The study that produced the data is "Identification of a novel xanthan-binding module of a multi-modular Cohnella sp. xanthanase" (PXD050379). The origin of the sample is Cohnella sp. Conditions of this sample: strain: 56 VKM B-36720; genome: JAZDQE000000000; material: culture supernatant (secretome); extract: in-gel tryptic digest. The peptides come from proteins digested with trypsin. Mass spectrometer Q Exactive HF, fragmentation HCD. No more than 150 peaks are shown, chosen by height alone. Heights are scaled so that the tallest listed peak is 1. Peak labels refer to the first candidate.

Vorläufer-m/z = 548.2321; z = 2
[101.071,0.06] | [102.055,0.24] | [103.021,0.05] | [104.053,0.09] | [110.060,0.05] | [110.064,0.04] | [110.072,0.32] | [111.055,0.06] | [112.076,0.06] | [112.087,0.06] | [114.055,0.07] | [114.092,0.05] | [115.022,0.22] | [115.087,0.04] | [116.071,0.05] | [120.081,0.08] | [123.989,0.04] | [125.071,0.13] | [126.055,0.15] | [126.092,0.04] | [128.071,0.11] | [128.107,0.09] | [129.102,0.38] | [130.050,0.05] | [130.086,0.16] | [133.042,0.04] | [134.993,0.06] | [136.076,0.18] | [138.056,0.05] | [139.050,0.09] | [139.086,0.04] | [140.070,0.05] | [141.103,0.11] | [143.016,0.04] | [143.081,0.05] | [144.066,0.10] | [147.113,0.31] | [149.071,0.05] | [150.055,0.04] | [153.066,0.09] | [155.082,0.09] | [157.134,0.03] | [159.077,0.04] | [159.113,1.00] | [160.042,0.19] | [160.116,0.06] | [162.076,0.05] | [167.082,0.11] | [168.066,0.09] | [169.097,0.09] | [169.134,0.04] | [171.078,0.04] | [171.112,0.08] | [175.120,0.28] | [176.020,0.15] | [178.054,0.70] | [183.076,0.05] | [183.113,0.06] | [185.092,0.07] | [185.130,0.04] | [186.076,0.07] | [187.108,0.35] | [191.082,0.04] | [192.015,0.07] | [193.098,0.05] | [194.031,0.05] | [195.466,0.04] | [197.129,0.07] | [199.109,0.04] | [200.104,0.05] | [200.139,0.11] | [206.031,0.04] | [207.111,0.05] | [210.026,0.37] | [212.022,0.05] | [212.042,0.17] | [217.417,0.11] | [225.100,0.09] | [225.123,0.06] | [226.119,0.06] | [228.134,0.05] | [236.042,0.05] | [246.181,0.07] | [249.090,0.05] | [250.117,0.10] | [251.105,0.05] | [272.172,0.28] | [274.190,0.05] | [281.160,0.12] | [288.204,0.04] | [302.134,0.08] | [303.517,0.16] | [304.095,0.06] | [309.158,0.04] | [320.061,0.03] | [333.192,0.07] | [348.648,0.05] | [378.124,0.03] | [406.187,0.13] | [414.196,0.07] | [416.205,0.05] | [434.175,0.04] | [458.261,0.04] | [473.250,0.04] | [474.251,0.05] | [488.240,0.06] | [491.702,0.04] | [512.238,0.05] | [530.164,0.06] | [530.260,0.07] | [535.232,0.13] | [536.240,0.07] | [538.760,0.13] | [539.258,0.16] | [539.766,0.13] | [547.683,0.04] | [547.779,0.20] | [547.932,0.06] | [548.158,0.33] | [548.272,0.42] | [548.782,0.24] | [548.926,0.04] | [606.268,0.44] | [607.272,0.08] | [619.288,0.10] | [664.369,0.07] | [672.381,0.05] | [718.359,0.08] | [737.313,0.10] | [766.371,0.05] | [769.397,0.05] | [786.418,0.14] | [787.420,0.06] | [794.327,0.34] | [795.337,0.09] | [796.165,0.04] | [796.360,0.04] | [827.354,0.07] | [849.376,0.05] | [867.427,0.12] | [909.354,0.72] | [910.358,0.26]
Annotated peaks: y1 at 175.120; y3 at 406.187; y4 at 535.232; y5 at 606.268; y6 at 737.313; y7 at 794.327; y8 at 909.354; b2 at 187.108; b3 at 302.134; b2-H2O at 169.097; a2 at 159.113; DGM internal at 304.095; Imm-E at 102.055; Imm-M at 104.053; Imm-R-NH3 at 112.087; Imm-C(cam) at 133.042; a2 isotope at 160.116; y4 isotope at 536.240; y5 isotope at 607.272; y7 isotope at 795.337; y8 isotope at 910.358
Hits:
#1 SVDGMAEAC[Carbamidomethyl]R, almost certain, 99%
Chemical formula: C41H70N14O17S2 | Calculated monoisotopic mass: 1094.4485 Da | Mass error: +1.1 ppm | Bonds covered: 7 of 9 | From protein: Phosphoribosylformylglycinamidine synthase subunit PurL (purL, A0ABT6TN92) | Location: 523-532 | Residues the ladder does not order: S1-V2, A8-C9